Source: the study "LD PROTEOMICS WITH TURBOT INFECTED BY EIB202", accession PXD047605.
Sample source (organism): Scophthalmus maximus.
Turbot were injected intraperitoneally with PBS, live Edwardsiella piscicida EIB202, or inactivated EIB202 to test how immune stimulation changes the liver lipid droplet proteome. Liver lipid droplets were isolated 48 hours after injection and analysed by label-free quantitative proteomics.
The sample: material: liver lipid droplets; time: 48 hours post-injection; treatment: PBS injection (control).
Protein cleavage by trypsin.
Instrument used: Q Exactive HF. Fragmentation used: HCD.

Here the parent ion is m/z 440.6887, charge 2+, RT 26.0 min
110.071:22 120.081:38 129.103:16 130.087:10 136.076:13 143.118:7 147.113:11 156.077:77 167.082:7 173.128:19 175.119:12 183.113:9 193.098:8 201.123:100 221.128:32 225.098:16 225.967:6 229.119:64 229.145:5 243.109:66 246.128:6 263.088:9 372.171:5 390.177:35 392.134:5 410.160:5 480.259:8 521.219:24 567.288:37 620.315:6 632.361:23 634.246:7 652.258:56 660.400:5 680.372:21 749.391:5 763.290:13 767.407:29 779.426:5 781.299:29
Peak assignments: y1 +H = 156.077 | y2 +S = 243.109 | y3 +F = 390.177 | y4 +M = 521.219 | y5 +M = 652.258 | y6 +E = 781.299 | b2 +VE = 229.119 | y2-18 = 225.098 | y3-18 = 372.171 | y5-18 = 634.246 | y6-18 = 763.290 | a2 = 201.123 | internal MM = 263.088 | internal MMF = 410.160 | Imm-H = 110.071 | Imm-F = 120.081
Peptide matches:
- VEMMFSH 99%
Chemical formula: C38H57N9O11S2
Intensity explained: 65%
Cleavages seen: 6 of 6
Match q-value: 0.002
Observed mass: 879.363 Da
Specificity: one end was not made by the enzyme
Order not fixed by the main ion series: none